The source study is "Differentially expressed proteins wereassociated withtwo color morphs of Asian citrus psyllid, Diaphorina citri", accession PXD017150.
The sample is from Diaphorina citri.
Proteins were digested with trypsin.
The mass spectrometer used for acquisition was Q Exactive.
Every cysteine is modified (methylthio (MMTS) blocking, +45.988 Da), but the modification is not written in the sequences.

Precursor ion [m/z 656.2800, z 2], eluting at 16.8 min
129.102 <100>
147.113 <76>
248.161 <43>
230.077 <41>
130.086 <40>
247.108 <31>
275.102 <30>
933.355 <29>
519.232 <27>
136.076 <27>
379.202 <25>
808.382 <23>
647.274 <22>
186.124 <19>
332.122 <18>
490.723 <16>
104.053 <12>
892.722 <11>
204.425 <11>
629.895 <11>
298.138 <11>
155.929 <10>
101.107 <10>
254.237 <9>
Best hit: [Gln->pyro-Glu]-QYGGDGKEDMTK, probability 99%
Formula: C54H82N14O22S | Explained intensity: 90% | Backbone bonds with an ion: 6 of 11 | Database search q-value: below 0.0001 | Source protein: ATP synthase-coupling factor 6, mitochondrial (LOC103507338, A0A1S3CXW6) | Neutral mass: 1310.545 Da | Order not fixed by the main ion series: Q1-Y2, G4-D5, G6-D9
Fragment assignments: 101.11 is Imm-K | 104.05 is Imm-M | 129.10 is y1-H2O+ | 130.09 is y1-NH3+ | 136.08 is Imm-Y | 147.11 is y1+ | 186.12 is internal GK | 230.08 is internal GGD | 247.11 is a2+ | 248.16 is y2+ | 275.10 is b2+ | 332.12 is b3+ | 379.20 is y3+ | 490.72 is y9++ | 519.23 is y10++ | 647.27 is prec-H2O++ | 808.38 is y7+ | 933.36 is b9+